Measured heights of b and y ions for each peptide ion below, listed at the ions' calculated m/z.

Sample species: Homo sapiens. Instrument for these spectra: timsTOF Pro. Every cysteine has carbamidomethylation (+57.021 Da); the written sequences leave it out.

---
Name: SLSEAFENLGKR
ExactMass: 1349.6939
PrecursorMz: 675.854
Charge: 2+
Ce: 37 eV
peak_list:
  716.4050: 100  # y6
  360.2354: 86  # y3
  934.5105: 85  # y8
  635.3035: 78  # b6
  587.3624: 69  # y5
  1150.5851: 68  # y10
  417.1980: 61  # b4
  488.2351: 51  # b5
  863.4734: 44  # y7
  473.3195: 38  # y4
  1063.5531: 38  # y9
  764.3461: 24  # b7
  1048.4945: 9  # b10

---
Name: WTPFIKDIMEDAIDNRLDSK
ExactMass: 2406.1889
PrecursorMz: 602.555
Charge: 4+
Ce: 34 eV
peak_list:
  703.8326: 100  # y12++
  638.3124: 78  # y11++
  847.4268: 72  # y7
  480.7591: 69  # y8++
  516.2776: 65  # y9++
  234.1448: 63  # y2
  895.4269: 63  # b15++
  573.7911: 61  # y10++
  881.9356: 60  # y15++
  1146.5750: 58  # y10
  773.4344: 55  # b6
  960.5109: 54  # y8
  732.3999: 54  # y6
  366.7036: 46  # y6++
  888.4614: 30  # b7
  1031.5480: 22  # y9

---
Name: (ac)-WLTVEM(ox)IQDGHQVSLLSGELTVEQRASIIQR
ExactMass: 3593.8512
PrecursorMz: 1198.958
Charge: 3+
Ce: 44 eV
peak_list:
  542.2973: 100  # b4
  1332.7068: 100  # y24++
  1027.0066: 98  # b18++
  931.4594: 96  # b7
  1389.2489: 79  # y25++
  1198.5938: 62  # b21++
  818.3753: 54  # b6
  1413.8173: 11  # y12

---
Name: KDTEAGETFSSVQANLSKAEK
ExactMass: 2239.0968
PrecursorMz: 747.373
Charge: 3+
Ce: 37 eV
peak_list:
  860.4836: 100  # y8
  883.9496: 85  # y17++
  1047.5029: 83  # b20++
  848.4310: 76  # y16++
  1087.6106: 60  # y10
  587.8250: 58  # y11++
  998.9948: 58  # y19++
  562.3195: 57  # y5
  832.3683: 55  # b8
  474.2195: 53  # b4
  789.4465: 52  # y7
  731.3206: 47  # b7
  1153.5007: 46  # b11
  545.2566: 45  # b5
  1066.4688: 45  # b10
  979.4367: 39  # b9
  494.7747: 36  # y9++
  475.2875: 34  # y4
  988.5422: 30  # y9
  544.3090: 8  # y10++

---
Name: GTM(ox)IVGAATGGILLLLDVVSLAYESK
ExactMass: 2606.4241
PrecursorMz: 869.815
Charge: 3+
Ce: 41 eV
peak_list:
  518.2643: 100  # b5
  419.1959: 73  # b4
  717.3600: 73  # b8
  875.4291: 71  # b10
  797.4039: 59  # y7
  597.2878: 58  # y5
  932.4506: 48  # b11
  1110.5677: 47  # y10
  1045.5347: 44  # b12
  1223.6519: 39  # y11
  995.5408: 16  # y9

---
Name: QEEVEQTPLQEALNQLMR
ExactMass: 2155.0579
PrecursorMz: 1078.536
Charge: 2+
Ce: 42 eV
peak_list:
  615.2620: 100  # b5
  1312.7042: 93  # y11
  743.3206: 76  # b6
  661.3450: 66  # y5
  419.2435: 63  # y3
  486.2195: 58  # b4
  1413.7518: 56  # y12
  1541.8104: 53  # y13
  844.3683: 45  # b7
  387.1510: 44  # b3
  1054.5051: 44  # b9

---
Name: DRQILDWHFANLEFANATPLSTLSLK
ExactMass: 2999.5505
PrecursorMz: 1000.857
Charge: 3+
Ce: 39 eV
peak_list:
  755.3835: 100  # b12++
  928.9576: 87  # b15++
  969.0226: 85  # y18++
  1130.5917: 76  # y20++
  927.4683: 71  # b7
  985.9790: 70  # b16++
  641.8200: 69  # b10++
  1021.4976: 61  # b17++
  858.5295: 54  # y8
  1037.5520: 53  # y19++
  741.3890: 51  # b6
  1072.0214: 48  # b18++
  819.9048: 42  # b13++
  1030.6143: 33  # y10
  893.4390: 17  # b14++
  959.5771: 16  # y9

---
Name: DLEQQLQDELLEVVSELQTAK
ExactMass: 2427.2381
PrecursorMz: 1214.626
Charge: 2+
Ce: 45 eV
peak_list:
  447.2562: 100  # y4
  614.2780: 71  # b5
  560.3402: 66  # y5
  727.3621: 56  # b6
  689.3828: 55  # y6
  974.5517: 41  # y9

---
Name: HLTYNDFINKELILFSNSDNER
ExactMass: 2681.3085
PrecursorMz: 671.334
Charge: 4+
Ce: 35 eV
peak_list:
  801.4197: 100  # b13++
  744.3311: 87  # b6
  744.8777: 68  # b12++
  688.3357: 61  # b11++
  418.2045: 54  # y3
  352.1979: 48  # b3
  821.3384: 47  # y7
  734.3064: 45  # y6
  1004.4836: 40  # b8
  629.3042: 39  # b5
  891.3995: 38  # b7
  1081.4908: 34  # y9
  968.4068: 33  # y8
  620.2634: 28  # y5

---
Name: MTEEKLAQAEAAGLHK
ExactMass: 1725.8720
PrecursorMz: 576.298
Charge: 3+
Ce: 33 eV
peak_list:
  796.4312: 100  # y8
  596.3515: 80  # y6
  525.3143: 61  # y5
  803.3968: 39  # b7
  725.3940: 34  # y7
  397.2558: 23  # y3

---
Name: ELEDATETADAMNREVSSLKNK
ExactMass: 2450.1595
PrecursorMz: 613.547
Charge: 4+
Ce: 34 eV
peak_list:
  832.4252: 100  # y15++
  781.9014: 94  # y14++
  243.1339: 92  # b2
  502.3347: 69  # y4
  688.8694: 62  # y12++
  746.3828: 62  # y13++
  788.3309: 60  # b7
  888.3912: 55  # b16++
  261.1557: 53  # y2
  982.9890: 50  # y18++
  947.4704: 49  # y17++
  558.2406: 48  # b5
  676.3988: 40  # y6
  775.4672: 20  # y7
  659.2883: 10  # b6
  896.9465: 9  # y16++
  774.3358: 7  # b14++
  1096.0128: 7  # b20++

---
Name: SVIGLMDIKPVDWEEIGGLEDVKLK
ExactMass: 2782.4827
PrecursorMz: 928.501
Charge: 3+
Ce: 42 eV
peak_list:
  829.4488: 100  # b8
  716.3647: 92  # b7
  758.4063: 91  # y13++
  536.3240: 72  # y10++
  731.4298: 69  # y6
  1092.0834: 66  # y19++
  665.3666: 65  # y12++
  856.9318: 65  # b15++
  479.7820: 61  # y9++
  602.3872: 61  # y5
  479.2755: 60  # b9++
  1157.6036: 57  # y20++
  1242.6564: 56  # y22++
  300.1918: 54  # b3
  792.4105: 54  # b14++
  970.4953: 54  # b18++
  470.2973: 49  # b5
  1071.6409: 48  # y10
  978.0278: 46  # y17++
  1299.1984: 46  # y23++
  388.2918: 42  # y3
  958.5568: 41  # y9
  1268.6919: 41  # b12
  1153.6649: 40  # b11
  1319.1958: 40  # b24++
  901.5353: 39  # y8
  1583.8138: 36  # b14
  451.2713: 7  # y8++

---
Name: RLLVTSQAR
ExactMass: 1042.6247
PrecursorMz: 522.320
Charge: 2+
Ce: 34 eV
peak_list:
  562.2944: 100  # y5
  482.3449: 98  # b4
  661.3628: 98  # y6
  887.5309: 89  # y8
  774.4468: 81  # y7
  798.4832: 76  # b7
  869.5203: 55  # b8
  374.2146: 45  # y3
  583.3926: 45  # b5